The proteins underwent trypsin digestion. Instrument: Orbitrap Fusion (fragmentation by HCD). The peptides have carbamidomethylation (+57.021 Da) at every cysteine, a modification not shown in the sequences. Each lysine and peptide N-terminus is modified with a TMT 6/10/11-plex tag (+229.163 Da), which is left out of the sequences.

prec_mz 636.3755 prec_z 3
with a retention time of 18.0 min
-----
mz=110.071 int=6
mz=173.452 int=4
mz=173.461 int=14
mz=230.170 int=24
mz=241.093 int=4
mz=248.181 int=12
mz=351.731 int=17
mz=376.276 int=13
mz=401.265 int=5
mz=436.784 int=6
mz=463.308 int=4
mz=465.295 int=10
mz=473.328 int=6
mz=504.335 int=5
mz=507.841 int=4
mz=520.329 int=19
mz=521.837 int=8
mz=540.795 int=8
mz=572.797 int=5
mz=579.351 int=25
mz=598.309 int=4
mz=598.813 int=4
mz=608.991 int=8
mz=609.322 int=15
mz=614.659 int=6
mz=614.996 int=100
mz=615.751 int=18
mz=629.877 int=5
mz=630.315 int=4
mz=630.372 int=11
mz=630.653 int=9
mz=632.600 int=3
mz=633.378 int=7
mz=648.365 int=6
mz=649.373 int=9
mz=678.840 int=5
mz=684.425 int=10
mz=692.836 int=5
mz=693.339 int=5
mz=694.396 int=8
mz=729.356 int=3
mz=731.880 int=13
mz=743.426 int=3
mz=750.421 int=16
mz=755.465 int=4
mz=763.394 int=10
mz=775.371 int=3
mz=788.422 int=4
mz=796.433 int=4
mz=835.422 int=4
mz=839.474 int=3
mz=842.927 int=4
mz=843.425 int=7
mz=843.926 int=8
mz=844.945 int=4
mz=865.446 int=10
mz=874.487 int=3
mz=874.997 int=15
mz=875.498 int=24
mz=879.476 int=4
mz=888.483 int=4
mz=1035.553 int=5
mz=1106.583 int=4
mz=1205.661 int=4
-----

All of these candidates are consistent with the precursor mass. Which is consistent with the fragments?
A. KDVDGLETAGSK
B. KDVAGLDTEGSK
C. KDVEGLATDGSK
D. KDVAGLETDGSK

Candidate B. Matching b and y ions: 8 for A, 17 for B, 8 for C and 13 for D.

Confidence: 0.99
Explained peaks:
intact tag	230.170
b2^2	351.731
y1	376.276
b3^2	401.265
b4^2	436.784
y2	463.308
b5^2	465.295
y3	520.329
b6^2	521.837
b7^2	579.351
b8^2	629.877
precursor-H2O^3	630.372
y4	649.373
b9^2	694.396
y5	750.421
y6	865.446
y8	1035.553
y9	1106.583
y10	1205.661